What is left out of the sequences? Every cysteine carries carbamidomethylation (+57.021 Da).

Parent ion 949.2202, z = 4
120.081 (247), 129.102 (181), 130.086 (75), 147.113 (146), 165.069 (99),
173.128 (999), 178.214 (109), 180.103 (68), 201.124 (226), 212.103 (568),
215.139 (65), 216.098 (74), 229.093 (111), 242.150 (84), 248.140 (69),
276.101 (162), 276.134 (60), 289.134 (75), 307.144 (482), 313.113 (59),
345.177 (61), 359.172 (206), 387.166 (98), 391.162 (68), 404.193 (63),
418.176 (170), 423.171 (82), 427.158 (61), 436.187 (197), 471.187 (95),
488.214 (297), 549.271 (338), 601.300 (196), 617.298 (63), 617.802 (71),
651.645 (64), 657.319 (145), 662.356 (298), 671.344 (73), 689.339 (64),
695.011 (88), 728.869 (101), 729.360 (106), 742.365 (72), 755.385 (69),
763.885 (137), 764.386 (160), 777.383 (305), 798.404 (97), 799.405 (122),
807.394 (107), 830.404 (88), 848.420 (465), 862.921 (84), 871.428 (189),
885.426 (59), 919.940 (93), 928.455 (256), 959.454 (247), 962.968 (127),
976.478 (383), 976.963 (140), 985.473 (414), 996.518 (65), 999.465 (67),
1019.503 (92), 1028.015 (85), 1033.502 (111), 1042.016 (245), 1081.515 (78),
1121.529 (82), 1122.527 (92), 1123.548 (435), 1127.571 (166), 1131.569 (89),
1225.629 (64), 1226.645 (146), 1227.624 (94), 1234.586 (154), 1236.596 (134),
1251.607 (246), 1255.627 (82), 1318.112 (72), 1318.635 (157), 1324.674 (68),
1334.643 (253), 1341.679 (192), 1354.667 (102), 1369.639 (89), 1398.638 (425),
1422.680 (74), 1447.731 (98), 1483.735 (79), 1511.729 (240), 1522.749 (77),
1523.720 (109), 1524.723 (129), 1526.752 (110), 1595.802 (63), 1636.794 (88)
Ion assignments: -
Proposed sequence: no reliable match
Precursor neutral mass: 3792.852 Da

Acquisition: This one is from Borreliella burgdorferi. Experimental condition: run type: fraction series; strain: B31-5A4; extract: total proteome, high pH reversed-phase fractionation; fraction: fraction 7.